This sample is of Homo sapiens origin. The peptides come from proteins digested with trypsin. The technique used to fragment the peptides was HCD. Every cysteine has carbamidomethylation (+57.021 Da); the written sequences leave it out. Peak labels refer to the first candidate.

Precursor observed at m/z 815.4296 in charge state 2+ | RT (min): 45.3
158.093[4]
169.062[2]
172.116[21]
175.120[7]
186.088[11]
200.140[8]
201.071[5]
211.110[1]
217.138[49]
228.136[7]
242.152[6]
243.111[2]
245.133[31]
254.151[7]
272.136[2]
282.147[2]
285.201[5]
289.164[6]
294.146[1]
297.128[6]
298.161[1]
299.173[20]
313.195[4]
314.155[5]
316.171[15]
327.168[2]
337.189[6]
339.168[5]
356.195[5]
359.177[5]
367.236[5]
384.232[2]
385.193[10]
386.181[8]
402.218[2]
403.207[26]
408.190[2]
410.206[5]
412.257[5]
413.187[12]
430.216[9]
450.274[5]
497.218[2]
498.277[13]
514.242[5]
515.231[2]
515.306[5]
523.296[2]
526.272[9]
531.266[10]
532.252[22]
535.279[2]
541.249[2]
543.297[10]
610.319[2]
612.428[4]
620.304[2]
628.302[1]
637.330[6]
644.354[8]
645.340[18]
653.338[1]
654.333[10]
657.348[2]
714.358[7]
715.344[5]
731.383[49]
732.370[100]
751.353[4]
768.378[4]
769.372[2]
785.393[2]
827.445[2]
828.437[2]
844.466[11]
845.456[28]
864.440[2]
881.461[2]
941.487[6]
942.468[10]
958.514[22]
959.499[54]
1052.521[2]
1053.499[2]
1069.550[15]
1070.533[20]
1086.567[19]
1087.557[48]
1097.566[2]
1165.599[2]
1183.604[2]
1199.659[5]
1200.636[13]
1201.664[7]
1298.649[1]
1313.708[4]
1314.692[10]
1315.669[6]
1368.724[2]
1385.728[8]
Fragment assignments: y1 +R at 175.12, y2 +N at 289.16, y3 +N at 403.21, y4 +Q[+0.9840] at 532.25, y5 +L at 645.34, y6 +S at 732.37, y7 +I at 845.46, y8 +N at 959.50, y9 +Q at 1087.56, y10 +L at 1200.64, y11 +N at 1314.69, y12 +A at 1385.73, b2 +ML at 245.13, b3 +A at 316.17, b4 +N at 430.22, b5 +L at 543.30, b7 +QN at 785.39, y1-NH3 at 158.09, y2-NH3 at 272.14, y3-NH3 at 386.18, y4-H2O at 514.24, y4-NH3 at 515.23, y5-NH3 at 628.30, y6-H2O at 714.36, y6-NH3 at 715.34, y7-H2O at 827.45, y7-NH3 at 828.44, y8-H2O at 941.49, y8-NH3 at 942.47, y9-H2O at 1069.55, y9-NH3 at 1070.53, y9-H2O²⁺ at 535.28, y10-NH3 at 1183.60, b3-H2O at 298.16, b4-NH3 at 413.19, b5-NH3 at 526.27, b6-NH3 at 654.33, b7-NH3 at 768.38, b8-NH3 at 881.46, a2 at 217.14, a4 at 402.22, a5 at 515.31, int. AN at 186.09, int. NL-CO at 200.14, int. NL at 228.14, int. LQ at 242.15, int. QN at 243.11, int. LAN at 299.17, int. NLQ at 356.20, int. LANL at 412.26
Proposed peptide: MLANLQNISLQ[+0.9840]NNR
ID confidence: 99%
Chemical formula: C67H116N22O23S
Cleavages seen: 12 of 13
Taxon: Homo sapiens
Precursor neutral mass: 1628.845 Da